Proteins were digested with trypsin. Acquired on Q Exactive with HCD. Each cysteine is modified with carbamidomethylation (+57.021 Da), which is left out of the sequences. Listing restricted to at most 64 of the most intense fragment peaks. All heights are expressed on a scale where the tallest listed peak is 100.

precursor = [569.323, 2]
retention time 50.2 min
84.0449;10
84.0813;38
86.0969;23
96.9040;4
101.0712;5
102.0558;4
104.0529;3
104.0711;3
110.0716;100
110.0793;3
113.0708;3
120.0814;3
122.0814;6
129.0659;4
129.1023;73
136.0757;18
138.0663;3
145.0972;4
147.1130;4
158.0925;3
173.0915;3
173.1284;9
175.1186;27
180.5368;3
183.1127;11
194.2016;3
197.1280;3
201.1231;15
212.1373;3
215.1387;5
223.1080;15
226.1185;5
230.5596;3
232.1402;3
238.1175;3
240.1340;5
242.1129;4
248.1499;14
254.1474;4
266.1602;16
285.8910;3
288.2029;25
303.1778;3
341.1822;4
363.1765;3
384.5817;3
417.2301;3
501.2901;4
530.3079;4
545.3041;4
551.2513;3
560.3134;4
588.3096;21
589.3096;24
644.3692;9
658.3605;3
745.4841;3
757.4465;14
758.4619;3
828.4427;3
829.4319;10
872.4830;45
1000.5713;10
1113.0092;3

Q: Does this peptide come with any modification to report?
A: No.

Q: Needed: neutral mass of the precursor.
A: 1136.631 Da, i.e. (m/z − 1.00728) × 2.

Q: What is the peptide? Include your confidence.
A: HKDLVQEIR
P(correct): 0.99

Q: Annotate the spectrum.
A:
84.0449,Imm-E-H2O
84.0813,Imm-K-NH3
86.0969,Imm-L/I
101.0712,Imm-Q
102.0558,Imm-E
110.0716,Imm-H
158.0925,y1-NH3
175.1186,y1
248.1499,b2-H2O
266.1602,b2
288.2029,y2
363.1765,b3-H2O
545.3041,y4
560.3134,p-H2O++
644.3692,y5
757.4465,y6
872.4830,y7
1000.5713,y8

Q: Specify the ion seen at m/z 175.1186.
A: The ion y1 gives the peak at m/z 175.1186; it corresponds to the last residue (R), charge 1+.

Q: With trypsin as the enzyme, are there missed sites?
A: 1 altogether: after K2.

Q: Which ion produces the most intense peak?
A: You are looking at Imm-H at m/z 110.0716, which corresponds to the immonium ion of histidine.